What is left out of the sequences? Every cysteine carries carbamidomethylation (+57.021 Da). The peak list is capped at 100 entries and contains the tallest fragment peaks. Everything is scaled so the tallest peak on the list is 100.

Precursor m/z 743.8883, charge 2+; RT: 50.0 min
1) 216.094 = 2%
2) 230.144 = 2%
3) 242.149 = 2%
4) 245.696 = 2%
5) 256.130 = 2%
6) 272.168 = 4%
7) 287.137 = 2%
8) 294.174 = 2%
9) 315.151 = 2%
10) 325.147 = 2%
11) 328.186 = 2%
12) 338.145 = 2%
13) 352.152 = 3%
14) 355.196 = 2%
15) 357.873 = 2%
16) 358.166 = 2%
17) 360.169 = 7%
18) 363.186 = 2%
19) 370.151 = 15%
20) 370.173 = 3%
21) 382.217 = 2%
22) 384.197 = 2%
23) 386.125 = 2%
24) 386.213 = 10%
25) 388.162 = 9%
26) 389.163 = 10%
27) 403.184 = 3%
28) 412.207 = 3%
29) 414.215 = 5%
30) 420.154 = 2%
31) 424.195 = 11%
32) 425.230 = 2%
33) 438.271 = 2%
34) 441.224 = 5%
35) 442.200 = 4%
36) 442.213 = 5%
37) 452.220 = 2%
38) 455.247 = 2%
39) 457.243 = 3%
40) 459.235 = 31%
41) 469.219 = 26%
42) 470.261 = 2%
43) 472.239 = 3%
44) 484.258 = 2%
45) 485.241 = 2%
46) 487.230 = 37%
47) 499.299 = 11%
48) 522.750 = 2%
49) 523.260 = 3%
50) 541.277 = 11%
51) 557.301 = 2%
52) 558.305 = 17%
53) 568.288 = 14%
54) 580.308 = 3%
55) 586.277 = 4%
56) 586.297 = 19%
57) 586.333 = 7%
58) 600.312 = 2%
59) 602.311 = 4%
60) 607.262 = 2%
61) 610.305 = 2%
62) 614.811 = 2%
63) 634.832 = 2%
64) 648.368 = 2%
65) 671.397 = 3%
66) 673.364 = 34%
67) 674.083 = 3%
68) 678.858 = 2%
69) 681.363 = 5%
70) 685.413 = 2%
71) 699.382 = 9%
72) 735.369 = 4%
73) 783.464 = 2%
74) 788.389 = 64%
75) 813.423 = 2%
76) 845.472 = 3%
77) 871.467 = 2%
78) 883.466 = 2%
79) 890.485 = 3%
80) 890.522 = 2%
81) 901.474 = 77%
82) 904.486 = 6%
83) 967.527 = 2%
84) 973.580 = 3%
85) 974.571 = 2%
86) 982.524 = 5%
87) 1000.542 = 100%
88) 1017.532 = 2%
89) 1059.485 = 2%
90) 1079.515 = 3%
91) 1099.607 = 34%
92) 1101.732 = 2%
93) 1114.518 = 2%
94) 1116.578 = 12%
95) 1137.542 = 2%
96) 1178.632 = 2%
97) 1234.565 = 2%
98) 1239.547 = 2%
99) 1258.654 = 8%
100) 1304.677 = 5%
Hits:
1) GGSWVVIDSSINPR, 0.99
Precursor error: +3.0 ppm
Share of listed intensity explained: 69%
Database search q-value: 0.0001
Source protein: Acetyl-CoA carboxylase 1 (ACACA, Q13085)
Residues: 2090-2103
Taxon: Homo sapiens
Precursor neutral mass: 1485.762 Da
Identified fragments: {"1000.542": "y9", "901.474": "y8", "788.389": "y7", "487.230": "b5", "673.364": "y6", "1099.607": "y10", "459.235": "a5", "469.219": "b5-H2O", "586.297": "b6", "558.305": "a6", "370.151": "b4-H2O", "568.288": "b6-H2O", "499.299": "y4", "386.213": "y3", "388.162": "b4", "699.382": "b7", "586.333": "y5", "360.169": "a4", "982.524": "y9-H2O", "735.369": "prec-NH3++", "403.184": "int. IDSS", "883.466": "y8-H2O", "634.832": "y11-NH3++", "328.186": "int. VID"}

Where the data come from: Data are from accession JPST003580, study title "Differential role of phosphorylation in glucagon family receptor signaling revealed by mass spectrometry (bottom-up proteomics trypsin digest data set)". Species of origin: Homo sapiens. Sample conditions: strain: FreeStyle 293-F; material: cells; treatment: vehicle (DMSO); time: 10 min. The digesting enzyme was trypsin.